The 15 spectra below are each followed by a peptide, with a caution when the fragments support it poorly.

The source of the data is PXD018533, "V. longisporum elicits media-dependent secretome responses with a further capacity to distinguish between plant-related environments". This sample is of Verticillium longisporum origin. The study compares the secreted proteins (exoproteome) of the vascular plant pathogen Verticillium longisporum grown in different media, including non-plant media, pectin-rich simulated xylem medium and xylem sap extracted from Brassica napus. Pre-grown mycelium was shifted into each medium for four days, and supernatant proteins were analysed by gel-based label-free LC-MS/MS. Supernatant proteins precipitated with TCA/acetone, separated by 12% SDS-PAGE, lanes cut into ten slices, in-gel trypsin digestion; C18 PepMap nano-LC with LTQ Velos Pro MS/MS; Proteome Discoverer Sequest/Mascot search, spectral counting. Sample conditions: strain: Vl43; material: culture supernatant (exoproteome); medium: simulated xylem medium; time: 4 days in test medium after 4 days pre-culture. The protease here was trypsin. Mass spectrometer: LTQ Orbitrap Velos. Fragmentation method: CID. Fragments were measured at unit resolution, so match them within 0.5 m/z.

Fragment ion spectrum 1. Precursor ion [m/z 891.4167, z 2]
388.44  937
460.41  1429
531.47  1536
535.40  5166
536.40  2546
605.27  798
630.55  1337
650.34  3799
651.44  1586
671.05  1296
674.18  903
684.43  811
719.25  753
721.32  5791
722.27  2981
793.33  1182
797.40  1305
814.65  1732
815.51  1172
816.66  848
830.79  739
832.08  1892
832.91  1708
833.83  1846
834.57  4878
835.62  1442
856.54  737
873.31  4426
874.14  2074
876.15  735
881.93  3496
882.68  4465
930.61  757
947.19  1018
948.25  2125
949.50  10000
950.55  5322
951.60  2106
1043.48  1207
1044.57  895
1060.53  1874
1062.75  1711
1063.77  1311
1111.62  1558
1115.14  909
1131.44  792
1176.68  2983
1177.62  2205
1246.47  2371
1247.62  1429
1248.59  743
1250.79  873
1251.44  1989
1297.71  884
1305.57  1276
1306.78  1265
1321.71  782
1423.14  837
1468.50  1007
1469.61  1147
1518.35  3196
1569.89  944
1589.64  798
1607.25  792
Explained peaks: 460.41 = y4, 531.47 = y5, 630.55 = y6, 793.33 = y7, 1111.62 = y10, 1297.71 = y11, 1469.61 = y13, 671.05 = b6, 1251.44 = b11, 1305.57 = b12-NH3, 1589.64 = b15-H2O, 882.68 = prec-H2O++
Putative peptide: [Formyl]-LNGGDWC[Carbamidomethyl]GTYVATIAR (confidence 0.85)
PTMs: formylation on the N-terminus and carbamidomethylation on C7
Precursor mass error: -0.8 ppm
Matched intensity: 15%
Bonds covered: 7 of 15
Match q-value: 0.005
Protein's organism: Verticillium longisporum

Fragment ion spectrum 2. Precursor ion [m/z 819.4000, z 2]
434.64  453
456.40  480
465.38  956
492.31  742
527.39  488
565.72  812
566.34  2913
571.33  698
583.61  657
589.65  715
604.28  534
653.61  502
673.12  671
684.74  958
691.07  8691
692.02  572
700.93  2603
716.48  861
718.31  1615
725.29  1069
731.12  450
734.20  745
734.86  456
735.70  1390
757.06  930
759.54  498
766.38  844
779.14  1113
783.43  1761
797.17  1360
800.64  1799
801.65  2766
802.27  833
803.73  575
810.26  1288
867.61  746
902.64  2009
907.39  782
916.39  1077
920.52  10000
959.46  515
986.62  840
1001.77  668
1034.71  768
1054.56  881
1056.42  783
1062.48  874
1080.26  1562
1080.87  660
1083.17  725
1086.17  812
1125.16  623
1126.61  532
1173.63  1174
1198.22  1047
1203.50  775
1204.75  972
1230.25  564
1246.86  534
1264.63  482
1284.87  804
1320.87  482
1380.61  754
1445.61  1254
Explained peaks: 465.38 = y3, 566.34 = y4, 766.38 = y6, 920.52 = y8, 1034.71 = y9, 604.28 = b6, 718.31 = b7, 959.46 = b10, 1173.63 = b12, 1054.56 = b11-H2O, 1445.61 = b14-H2O, 810.26 = prec-H2O++
Putative peptide: GFIDNGNPGSITFE[Methyl]R (confidence 0.85)
PTMs: methylation on E14
Precursor mass error: +0.6 ppm
Matched intensity: 29%
Bonds covered: 6 of 14
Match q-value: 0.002

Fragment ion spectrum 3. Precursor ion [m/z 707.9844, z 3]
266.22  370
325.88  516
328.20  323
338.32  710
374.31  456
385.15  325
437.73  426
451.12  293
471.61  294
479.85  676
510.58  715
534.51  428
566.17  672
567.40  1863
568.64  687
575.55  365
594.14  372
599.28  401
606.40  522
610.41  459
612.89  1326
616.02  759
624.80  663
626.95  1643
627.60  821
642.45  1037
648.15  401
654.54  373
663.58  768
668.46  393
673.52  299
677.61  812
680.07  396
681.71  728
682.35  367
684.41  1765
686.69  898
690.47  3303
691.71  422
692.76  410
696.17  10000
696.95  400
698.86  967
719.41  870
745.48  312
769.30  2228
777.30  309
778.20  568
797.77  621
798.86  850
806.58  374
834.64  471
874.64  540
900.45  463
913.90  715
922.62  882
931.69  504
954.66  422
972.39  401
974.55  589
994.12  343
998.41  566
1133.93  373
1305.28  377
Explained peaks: 338.32 = y2, 567.40 = y5, 931.69 = y19++, 471.61 = b4, 686.69 = b7, 874.64 = b9, 684.41 = b14++, 922.62 = y19-H2O++
Putative peptide: IM[Oxidation]PLGASSTYGEGSSTGN[Deamidated]GYR (confidence 0.80)

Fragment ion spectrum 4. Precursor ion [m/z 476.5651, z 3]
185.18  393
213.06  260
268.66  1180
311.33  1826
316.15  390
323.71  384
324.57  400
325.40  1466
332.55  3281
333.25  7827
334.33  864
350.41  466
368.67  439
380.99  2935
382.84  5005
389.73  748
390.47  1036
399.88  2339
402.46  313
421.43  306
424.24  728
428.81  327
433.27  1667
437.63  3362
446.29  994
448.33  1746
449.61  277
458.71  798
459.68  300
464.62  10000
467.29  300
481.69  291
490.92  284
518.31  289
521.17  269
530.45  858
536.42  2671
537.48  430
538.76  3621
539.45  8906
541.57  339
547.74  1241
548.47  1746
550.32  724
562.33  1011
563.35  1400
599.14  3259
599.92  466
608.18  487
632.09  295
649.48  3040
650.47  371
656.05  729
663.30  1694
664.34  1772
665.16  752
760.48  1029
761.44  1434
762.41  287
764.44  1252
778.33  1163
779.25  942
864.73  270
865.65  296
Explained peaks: 333.25 = y2, 448.33 = y3, 563.35 = y4, 664.34 = y5, 390.47 = y6++, 350.41 = b3, 421.43 = b4, 536.42 = b5, 268.66 = b5++, 649.48 = b6, 325.40 = b6++, 764.44 = b7, 382.84 = b7++, 865.65 = b8, 433.27 = b8++, 490.92 = b9++, 548.47 = b10++, 761.44 = y6-H2O, 518.31 = b5-H2O, 185.18 = a2, 537.48 = b5 13C, 650.47 = b6 13C, 665.16 = y5 13C
Putative peptide: VIHADLDTN[Deamidated]DWK (confidence 0.98)
PTMs: deamidation on N9
Precursor mass error: +0.4 ppm
Matched intensity: 38%
Bonds covered: 8 of 11
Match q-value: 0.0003

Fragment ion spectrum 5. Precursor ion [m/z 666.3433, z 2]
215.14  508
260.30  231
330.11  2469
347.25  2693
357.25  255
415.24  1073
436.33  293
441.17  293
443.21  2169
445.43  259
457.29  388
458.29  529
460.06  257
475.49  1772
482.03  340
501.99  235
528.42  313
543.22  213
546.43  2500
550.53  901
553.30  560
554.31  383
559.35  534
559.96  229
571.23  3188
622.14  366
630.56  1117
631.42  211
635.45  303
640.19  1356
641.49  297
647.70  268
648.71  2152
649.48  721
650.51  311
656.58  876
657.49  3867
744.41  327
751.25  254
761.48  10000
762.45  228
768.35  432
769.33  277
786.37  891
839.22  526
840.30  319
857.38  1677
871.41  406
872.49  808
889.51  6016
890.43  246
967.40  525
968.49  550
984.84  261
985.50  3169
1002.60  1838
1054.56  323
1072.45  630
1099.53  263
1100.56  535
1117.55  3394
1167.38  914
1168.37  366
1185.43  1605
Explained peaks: 260.30 = y2, 347.25 = y3, 475.49 = y4, 546.43 = y5, 761.48 = y7, 889.51 = y8, 445.43 = y8++, 1002.60 = y9, 1117.55 = y10, 559.35 = y10++, 215.14 = b2, 330.11 = b3, 443.21 = b4, 571.23 = b5, 786.37 = b7, 857.38 = b8, 985.50 = b9, 1072.45 = b10, 1185.43 = b11, 457.29 = y4-H2O, 458.29 = y4-NH3, 744.41 = y7-NH3, 871.41 = y8-H2O, 872.49 = y8-NH3, 1099.53 = y10-H2O, 1100.56 = y10-NH3, 550.53 = y10-H2O++, 553.30 = b5-H2O, 640.19 = b6-H2O, 768.35 = b7-H2O, 967.40 = b9-H2O, 968.49 = b9-NH3, 1054.56 = b10-H2O, 415.24 = a4, 543.22 = a5, 657.49 = prec-H2O++, 762.45 = y7 13C, 890.43 = y8 13C
Putative peptide: AE[Methyl]DLQSQAQSLK (confidence 0.90)
PTMs: methylation on E2
Precursor mass error: -0.6 ppm
Matched intensity: 83%
Bonds covered: 9 of 11
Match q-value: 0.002

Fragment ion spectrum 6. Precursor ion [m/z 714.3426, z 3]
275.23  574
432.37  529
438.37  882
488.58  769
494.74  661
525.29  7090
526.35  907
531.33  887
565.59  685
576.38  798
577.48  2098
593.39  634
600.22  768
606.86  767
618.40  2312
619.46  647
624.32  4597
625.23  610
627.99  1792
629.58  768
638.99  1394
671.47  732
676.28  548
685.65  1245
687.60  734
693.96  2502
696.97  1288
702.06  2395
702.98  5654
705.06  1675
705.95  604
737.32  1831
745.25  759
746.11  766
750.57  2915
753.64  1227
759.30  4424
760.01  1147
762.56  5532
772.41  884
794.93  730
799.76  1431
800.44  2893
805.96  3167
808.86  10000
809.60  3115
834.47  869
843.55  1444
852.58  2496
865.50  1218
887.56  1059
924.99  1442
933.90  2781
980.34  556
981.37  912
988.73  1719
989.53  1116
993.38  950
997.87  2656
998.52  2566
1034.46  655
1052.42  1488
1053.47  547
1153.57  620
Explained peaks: 275.23 = y2, 438.37 = y3, 525.29 = y4, 624.32 = y5, 737.32 = y6, 865.50 = y7, 993.38 = y8, 1153.57 = y9, 577.48 = y9++, 627.99 = y10++, 685.65 = y11++, 762.56 = y13++, 805.96 = y14++, 432.37 = b3, 531.33 = b4, 618.40 = b5, 772.41 = b7, 887.56 = b8, 494.74 = b9++, 638.99 = b11++, 702.98 = b12++, 759.30 = b13++, 808.86 = b14++, 852.58 = b15++, 933.90 = b16++, 705.06 = y12-H2O++, 600.22 = b5-H2O, 693.96 = b12-H2O++, 750.57 = b13-H2O++, 843.55 = b15-H2O++, 924.99 = b16-H2O++, 997.87 = y17++ or b17++, 526.35 = y4 13C, 619.46 = b5 13C, 625.23 = y5 13C
Putative peptide: FHFVSPGN[Deamidated]TC[Carbamidomethyl]QQIVSYQK (confidence 0.98)
PTMs: deamidation on N8 and carbamidomethylation on C10
Precursor mass error: +0.6 ppm
Matched intensity: 71%
Bonds covered: 13 of 17
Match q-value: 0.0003

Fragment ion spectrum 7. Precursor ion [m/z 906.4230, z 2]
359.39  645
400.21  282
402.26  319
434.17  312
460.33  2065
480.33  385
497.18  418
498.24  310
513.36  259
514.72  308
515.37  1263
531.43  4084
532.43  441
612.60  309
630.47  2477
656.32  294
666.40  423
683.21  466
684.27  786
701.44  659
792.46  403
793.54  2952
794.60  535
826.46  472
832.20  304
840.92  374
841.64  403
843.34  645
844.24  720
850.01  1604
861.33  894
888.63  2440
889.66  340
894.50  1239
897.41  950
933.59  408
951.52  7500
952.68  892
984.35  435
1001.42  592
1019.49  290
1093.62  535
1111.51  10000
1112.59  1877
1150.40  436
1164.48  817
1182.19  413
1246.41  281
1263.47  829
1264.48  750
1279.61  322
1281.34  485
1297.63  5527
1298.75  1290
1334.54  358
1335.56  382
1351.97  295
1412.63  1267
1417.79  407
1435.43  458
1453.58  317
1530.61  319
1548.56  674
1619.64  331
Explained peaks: 359.39 = y3, 460.33 = y4, 531.43 = y5, 630.47 = y6, 793.54 = y7, 894.50 = y8, 951.52 = y9, 1111.51 = y10, 1297.63 = y11, 1412.63 = y12, 792.46 = y14++, 850.01 = y15++, 400.21 = b4, 515.37 = b5, 701.44 = b6, 861.33 = b7, 1019.49 = b9, 1453.58 = b13, 513.36 = y5-H2O, 933.59 = y9-H2O, 1093.62 = y10-H2O, 1279.61 = y11-H2O, 497.18 = b5-H2O, 683.21 = b6-H2O, 684.27 = b6-NH3, 843.34 = b7-H2O, 844.24 = b7-NH3, 1001.42 = b9-H2O, 1164.48 = b10-H2O, 1263.47 = b11-H2O, 1334.54 = b12-H2O, 1335.56 = b12-NH3, 1548.56 = b14-H2O, 1619.64 = b15-H2O, 897.41 = prec-H2O++, 532.43 = y5 13C, 794.60 = y7 13C, 952.68 = y9 13C, 1112.59 = y10 13C, 1298.75 = y11 13C
Putative peptide: LN[Deamidated]GNDWC[Carbamidomethyl]GTYVATIAR (confidence 0.95)
PTMs: deamidation on N2 and carbamidomethylation on C7
Precursor mass error: +0.3 ppm
Matched intensity: 84%
Bonds covered: 12 of 15
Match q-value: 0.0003

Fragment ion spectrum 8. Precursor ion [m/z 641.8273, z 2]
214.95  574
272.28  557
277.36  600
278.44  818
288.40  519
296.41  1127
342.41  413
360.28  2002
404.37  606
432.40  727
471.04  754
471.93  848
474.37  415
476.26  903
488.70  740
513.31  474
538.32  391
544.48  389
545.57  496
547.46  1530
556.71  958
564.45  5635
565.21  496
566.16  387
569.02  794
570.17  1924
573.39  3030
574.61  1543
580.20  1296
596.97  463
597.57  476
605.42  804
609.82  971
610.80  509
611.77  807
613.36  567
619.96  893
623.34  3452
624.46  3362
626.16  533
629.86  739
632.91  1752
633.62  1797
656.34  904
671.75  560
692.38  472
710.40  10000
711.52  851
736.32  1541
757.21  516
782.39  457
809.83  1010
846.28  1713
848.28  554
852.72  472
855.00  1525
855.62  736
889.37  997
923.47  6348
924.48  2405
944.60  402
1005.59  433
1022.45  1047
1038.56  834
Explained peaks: 288.40 = y2, 432.40 = y4, 547.46 = y5, 710.40 = y6, 923.47 = y8, 1022.45 = y9, 360.28 = b3, 474.37 = b4, 573.39 = b5, 736.32 = b6, 692.38 = y6-H2O, 1005.59 = y9-NH3, 342.41 = b3-H2O, 632.91 = prec-H2O++, 711.52 = y6 13C, 924.48 = y8 13C
Putative peptide: M[Oxidation]LVNVYN[Deamidated]GSLR (confidence 0.95)
PTMs: oxidation on M1 and deamidation on N7
Precursor mass error: +1.0 ppm
Matched intensity: 41%
Bonds covered: 7 of 10
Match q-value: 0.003

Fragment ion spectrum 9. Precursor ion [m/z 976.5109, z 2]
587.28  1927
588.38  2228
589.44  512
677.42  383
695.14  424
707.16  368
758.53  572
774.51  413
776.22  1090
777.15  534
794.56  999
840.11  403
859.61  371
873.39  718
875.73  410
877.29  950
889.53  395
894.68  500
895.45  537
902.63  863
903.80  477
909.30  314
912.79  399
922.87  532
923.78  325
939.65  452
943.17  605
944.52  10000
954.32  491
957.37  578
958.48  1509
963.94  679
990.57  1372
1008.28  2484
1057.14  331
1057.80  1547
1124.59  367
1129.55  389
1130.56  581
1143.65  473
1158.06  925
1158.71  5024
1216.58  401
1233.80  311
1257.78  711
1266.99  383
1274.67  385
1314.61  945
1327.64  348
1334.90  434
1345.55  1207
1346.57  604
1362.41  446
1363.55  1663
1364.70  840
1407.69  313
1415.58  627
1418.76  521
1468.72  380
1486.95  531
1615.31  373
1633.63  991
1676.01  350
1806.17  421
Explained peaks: 944.52 = y9, 1057.80 = y10, 1158.71 = y11, 1257.78 = y12, 1314.61 = y13, 1486.95 = y15, 889.53 = y17++, 695.14 = b7, 794.56 = b8, 895.45 = b9, 1008.28 = b10, 1407.69 = b14, 1633.63 = b16, 1468.72 = y15-H2O, 677.42 = b7-H2O, 776.22 = b8-H2O, 877.29 = b9-H2O, 990.57 = b10-H2O, 777.15 = b8-H2O 13C
Putative peptide: SSYQATGVTLPC[Propionamide]GAIITAK (confidence 0.70)

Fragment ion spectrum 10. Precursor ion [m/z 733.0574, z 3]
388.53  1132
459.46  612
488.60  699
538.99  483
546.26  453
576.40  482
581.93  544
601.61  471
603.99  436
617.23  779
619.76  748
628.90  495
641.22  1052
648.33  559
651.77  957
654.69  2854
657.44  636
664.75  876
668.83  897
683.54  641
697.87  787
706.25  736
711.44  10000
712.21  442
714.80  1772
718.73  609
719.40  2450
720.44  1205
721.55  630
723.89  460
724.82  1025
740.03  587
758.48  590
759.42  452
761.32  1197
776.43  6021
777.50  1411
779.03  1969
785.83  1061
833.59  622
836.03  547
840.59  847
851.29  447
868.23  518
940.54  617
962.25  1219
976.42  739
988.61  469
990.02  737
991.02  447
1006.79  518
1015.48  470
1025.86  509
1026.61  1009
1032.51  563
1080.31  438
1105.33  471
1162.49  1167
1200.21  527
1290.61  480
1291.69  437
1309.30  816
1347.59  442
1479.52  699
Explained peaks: 459.46 = y4, 719.40 = y6, 776.43 = y7, 697.87 = y13++, 836.03 = y15++, 1032.51 = b10, 654.69 = b12++, 711.44 = b13++, 740.03 = b14++, 962.25 = b18++, 758.48 = y7-H2O, 1290.61 = b12-H2O, 388.53 = y3 or y7++, 720.44 = y6 13C, 777.50 = y7 13C, 1291.69 = b12-H2O 13C
Putative peptide: LANDLLYTGAQ[Deamidated]FLGPYALQK (confidence 0.70); else LAN[Deamidated]DLLYTGAQFLGPYALQK (confidence 0.15)

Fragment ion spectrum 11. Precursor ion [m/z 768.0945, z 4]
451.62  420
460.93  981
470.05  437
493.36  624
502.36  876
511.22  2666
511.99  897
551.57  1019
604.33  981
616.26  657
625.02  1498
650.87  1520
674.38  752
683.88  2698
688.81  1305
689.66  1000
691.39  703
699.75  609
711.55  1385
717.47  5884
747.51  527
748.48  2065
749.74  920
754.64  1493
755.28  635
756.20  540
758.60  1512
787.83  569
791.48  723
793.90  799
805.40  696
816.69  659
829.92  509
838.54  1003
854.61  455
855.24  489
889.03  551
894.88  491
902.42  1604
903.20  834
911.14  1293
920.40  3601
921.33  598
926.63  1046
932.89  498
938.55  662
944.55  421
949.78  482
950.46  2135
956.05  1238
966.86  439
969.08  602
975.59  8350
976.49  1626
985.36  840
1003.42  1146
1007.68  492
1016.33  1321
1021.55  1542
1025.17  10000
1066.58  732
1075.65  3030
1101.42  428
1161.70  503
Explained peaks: 604.33 = y6, 691.39 = y7, 748.48 = y8, 805.40 = y9, 920.40 = y10, 1021.55 = y11, 985.36 = y19++, 791.48 = b7, 938.55 = b8, 1101.42 = b9, 551.57 = b9++, 625.02 = b10++, 688.81 = b11++, 854.61 = b14++, 911.14 = b15++, 975.59 = b16++, 1025.17 = b17++, 1075.65 = b18++, 1161.70 = b20++, 674.38 = y7-NH3, 758.60 = y16-H2O++, 838.54 = y17-H2O++, 460.93 = y10++ or b8-H2O++, 921.33 = y10 13C
Putative peptide: AHLNEPEFYM[Oxidation]QC[Carbamidomethyl]GNIEVTN[Deamidated]GGSDTLAGK (confidence 0.98)
PTMs: oxidation on M10, carbamidomethylation on C12 and deamidation on N19
Precursor mass error: -0.1 ppm
Matched intensity: 51%
Bonds covered: 14 of 27
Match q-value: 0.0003
Protein's organism: Verticillium longisporum

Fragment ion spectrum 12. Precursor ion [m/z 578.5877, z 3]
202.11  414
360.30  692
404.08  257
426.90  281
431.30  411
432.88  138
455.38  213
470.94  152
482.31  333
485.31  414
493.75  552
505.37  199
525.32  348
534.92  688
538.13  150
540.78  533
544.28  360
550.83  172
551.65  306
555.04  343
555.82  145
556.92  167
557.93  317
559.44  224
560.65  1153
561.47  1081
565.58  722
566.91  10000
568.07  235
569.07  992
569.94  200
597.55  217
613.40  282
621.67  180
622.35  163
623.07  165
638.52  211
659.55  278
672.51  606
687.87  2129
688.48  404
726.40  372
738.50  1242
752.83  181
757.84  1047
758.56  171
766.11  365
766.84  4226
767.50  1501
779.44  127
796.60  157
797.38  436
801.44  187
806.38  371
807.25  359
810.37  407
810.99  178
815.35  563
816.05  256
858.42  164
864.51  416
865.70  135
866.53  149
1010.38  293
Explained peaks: 864.51 = y7, 659.55 = y11++, 687.87 = y12++, 738.50 = y13++, 766.84 = y14++, 810.37 = y15++, 202.11 = b2, 360.30 = b4, 569.07 = b12++, 757.84 = y14-H2O++, 865.70 = y7 13C
Putative peptide: NSGTGC[Carbamidomethyl]GHVGPIN[Deamidated]C[Carbamidomethyl]FR (confidence 0.95)
PTMs: carbamidomethylation on C6, deamidation on N13 and carbamidomethylation on C14
Precursor mass error: +0.2 ppm
Matched intensity: 30%
Bonds covered: 7 of 15
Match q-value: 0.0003

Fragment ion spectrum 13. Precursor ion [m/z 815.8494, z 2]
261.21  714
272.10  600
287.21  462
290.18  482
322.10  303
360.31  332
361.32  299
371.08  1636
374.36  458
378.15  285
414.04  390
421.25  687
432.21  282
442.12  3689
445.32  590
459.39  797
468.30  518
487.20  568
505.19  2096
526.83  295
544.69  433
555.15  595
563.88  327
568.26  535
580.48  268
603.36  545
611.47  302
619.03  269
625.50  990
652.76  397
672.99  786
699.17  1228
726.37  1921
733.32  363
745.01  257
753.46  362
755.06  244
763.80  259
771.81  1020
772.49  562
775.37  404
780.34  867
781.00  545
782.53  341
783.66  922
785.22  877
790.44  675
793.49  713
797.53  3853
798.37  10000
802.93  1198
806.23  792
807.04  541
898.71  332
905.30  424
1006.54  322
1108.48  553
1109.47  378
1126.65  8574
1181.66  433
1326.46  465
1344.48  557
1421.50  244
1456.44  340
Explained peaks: 322.10 = y2, 421.25 = y3, 568.26 = y4, 625.50 = y5, 726.37 = y6, 1126.65 = y10, 563.88 = y10++, 1344.48 = y11, 672.99 = y11++, 287.21 = b3, 505.19 = b4, 733.32 = b6, 790.44 = b7, 905.30 = b8, 1006.54 = b9, 1108.48 = y10-H2O, 487.20 = b4-H2O, 772.49 = b7-H2O
Putative peptide: NTAW[Dioxidation]NNGDTGFVM[Oxidation]R (confidence 0.90)
PTMs: dioxidation on W4 and oxidation on M13
Precursor mass error: +0.0 ppm
Matched intensity: 34%
Bonds covered: 9 of 13
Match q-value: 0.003

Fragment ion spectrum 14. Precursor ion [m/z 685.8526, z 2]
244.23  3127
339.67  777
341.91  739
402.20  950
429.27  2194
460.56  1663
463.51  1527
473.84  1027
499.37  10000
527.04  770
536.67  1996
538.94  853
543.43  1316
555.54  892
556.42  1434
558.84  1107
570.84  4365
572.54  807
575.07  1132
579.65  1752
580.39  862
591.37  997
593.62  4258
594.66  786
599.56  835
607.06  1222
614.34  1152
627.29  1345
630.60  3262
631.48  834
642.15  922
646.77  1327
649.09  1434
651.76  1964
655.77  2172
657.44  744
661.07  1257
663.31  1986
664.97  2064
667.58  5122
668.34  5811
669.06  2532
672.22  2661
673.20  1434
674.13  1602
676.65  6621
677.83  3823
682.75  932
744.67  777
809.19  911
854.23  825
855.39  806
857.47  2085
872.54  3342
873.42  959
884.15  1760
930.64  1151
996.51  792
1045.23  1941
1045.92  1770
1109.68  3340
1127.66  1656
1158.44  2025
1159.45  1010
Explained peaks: 244.23 = y2, 402.20 = y4, 499.37 = y5, 630.60 = y6, 744.67 = y7, 930.64 = y9, 1158.44 = y11, 627.29 = b6, 872.54 = b8, 1127.66 = b11, 1109.68 = b11-H2O, 676.65 = prec-H2O++, 631.48 = y6 13C, 1159.45 = y11 13C
Putative peptide: VIIN[Deamidated]GENMPGTPK (confidence 0.98)
PTMs: deamidation on N4
Precursor mass error: -0.4 ppm
Matched intensity: 32%
Bonds covered: 7 of 12
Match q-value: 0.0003

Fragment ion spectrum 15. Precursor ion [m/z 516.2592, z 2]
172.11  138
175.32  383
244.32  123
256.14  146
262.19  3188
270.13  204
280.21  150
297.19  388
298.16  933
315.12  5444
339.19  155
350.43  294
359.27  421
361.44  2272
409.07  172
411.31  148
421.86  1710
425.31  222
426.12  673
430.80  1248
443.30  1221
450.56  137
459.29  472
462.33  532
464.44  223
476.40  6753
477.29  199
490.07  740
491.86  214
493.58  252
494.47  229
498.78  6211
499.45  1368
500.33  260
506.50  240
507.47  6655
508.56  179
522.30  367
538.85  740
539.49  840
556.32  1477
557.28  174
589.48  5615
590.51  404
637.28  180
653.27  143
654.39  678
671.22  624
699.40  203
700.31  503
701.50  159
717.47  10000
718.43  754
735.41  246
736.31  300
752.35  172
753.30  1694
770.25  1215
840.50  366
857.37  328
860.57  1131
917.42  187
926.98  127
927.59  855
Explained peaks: 175.32 = y1, 262.19 = y2, 361.44 = y3, 476.40 = y4, 589.48 = y5, 717.47 = y6, 359.27 = y6++, 860.57 = y7, 430.80 = y7++, 315.12 = b3, 443.30 = b4, 556.32 = b5, 671.22 = b6, 770.25 = b7, 857.37 = b8, 699.40 = y6-H2O, 421.86 = y7-H2O++, 297.19 = b3-H2O, 298.16 = b3-NH3, 425.31 = b4-H2O, 426.12 = b4-NH3, 539.49 = b5-NH3, 654.39 = b6-NH3, 753.30 = b7-NH3, 840.50 = b8-NH3, 507.47 = prec-H2O++, 477.29 = y4 13C, 557.28 = b5 13C, 590.51 = y5 13C, 718.43 = y6 13C
Putative peptide: NGE[Methyl]QLDVSR (confidence 0.90)
PTMs: methylation on E3
Precursor mass error: -0.5 ppm
Matched intensity: 78%
Bonds covered: 7 of 8
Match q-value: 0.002